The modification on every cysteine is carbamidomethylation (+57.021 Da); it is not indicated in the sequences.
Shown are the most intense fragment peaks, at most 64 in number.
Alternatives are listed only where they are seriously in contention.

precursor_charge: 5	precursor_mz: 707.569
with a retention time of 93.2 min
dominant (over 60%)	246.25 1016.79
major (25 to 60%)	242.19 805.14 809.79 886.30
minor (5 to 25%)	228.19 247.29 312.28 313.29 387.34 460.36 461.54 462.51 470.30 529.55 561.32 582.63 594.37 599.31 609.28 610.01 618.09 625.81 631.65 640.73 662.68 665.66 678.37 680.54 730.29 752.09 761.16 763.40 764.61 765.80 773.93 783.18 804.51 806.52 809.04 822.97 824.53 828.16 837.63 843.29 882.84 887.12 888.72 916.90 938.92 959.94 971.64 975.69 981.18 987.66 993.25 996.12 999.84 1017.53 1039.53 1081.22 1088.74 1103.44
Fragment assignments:
- y2 +VK, 246.25
- y16^2, 804.51
- y17^2 +Y, 886.30
- y18^2 +F, 959.94
- y21^2 +ESA, 1103.44
- b2 +LK, 242.19
- b3 +A, 313.29
- b12^2, 665.66
- b15^2 +ESA, 809.04
- b16^2 +F, 882.84
- y2-H2O, 228.19
Peptide call: LKASLDRPFTSLESAFYSIVGLSSLGAQVPDVK, carrying a calcium ion in place of two protons (+37.947 Da) at an undetermined site [0.40]
Measured neutral mass: 3532.809 Da

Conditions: The sample under study is from Ovis aries. The proteins were cleaved with trypsin. For these measurements the instrument was LTQ Orbitrap Velos. The fragment scans are low resolution (about ±0.5 m/z).